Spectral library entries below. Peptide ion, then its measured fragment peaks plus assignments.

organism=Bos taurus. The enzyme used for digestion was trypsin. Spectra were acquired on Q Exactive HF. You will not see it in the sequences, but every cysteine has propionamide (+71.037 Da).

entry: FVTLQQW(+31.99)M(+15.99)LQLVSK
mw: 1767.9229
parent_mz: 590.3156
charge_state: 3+
data:
  129.066: 9
  129.102: 26  # y1-H2O
  130.086: 9  # y1-NH3
  136.076: 12
  146.060: 11
  147.113: 23  # y1
  172.072: 7
  173.129: 6  # int VT-CO
  174.055: 19
  175.120: 8
  187.144: 39
  197.129: 7
  201.124: 13  # int VT
  215.139: 20  # y4-NH3++
  216.135: 9  # y2-H2O
  219.149: 100  # a2
  234.145: 66  # y2
  240.097: 9
  242.151: 13  # int LQ
  247.144: 37  # b2
  257.124: 6  # int QQ
  330.181: 16  # b3-H2O
  333.213: 26  # y3
  343.196: 8  # int TLQ
  348.191: 19  # b3
  443.263: 10  # b4-H2O
  446.297: 30  # y4
  461.275: 6  # b4
  557.329: 13  # y5-NH3
  574.359: 21  # y5
  575.356: 6
  613.828: 5
  614.323: 8
  645.829: 11  # y10-H2O++
  646.321: 5  # y10-NH3++
  687.437: 30  # y6
  717.392: 5  # b6
  795.393: 6
  834.472: 11  # y7
  1052.543: 7  # y8
Probability: 90%

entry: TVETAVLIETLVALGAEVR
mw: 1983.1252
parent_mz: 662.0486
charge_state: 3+
data:
  171.113: 5  # int AV
  173.128: 71  # a2
  175.119: 16  # y1
  187.144: 4
  195.077: 4
  201.123: 38  # b2
  213.087: 9
  213.159: 5  # int VL
  243.135: 4  # int IE
  274.187: 29  # y2
  326.172: 6
  330.167: 6  # b3
  403.231: 5  # y3
  466.230: 5
  474.265: 17  # y4
  484.239: 9  # b5-H2O
  496.274: 5
  502.251: 7  # b5
  514.282: 5
  520.284: 6
  531.288: 100  # y5
  576.829: 7
  583.308: 10  # b6-H2O
  601.321: 11  # b6
  627.365: 5
  644.372: 46  # y6
  696.396: 12  # b7-H2O
  710.408: 5
  714.406: 14  # b7
  715.409: 61  # y7
  809.476: 9  # b8-H2O
  814.476: 50  # y8
  827.484: 9  # b8
  839.442: 7
  927.560: 7  # y9
  952.531: 5
  1028.608: 9  # y10
  1039.568: 9  # b10-H2O
  1152.647: 6  # b11-H2O
  1157.644: 9  # y11
Probability: 99%